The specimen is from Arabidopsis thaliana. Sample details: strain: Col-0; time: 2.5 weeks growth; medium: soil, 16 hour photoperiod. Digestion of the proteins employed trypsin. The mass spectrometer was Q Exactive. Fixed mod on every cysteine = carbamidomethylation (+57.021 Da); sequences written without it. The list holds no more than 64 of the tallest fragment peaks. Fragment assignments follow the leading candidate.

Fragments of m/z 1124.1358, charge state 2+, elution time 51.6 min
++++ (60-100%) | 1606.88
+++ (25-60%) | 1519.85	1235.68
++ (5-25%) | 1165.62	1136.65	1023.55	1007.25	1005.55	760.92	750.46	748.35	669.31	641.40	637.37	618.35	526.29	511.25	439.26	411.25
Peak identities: 1606.88: b17, 1519.85: b16, 1235.68: b13, 1136.65: b12, 1005.55: b11-H2O, 750.46: b8, 637.37: b7, 641.40: y6, 1023.55: b11, 511.25: int PNAID
Proposed sequence: ALGLPNAIDGTLVGNLSPELVLA
Estimated probability: 0.90
Precursor error: +2.2 ppm
Matched intensity: 68%
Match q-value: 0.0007
Specificity: one end was not made by the enzyme
Order not shown by the fragments: A1-A7, D9-T11, G14-L16, P18-A23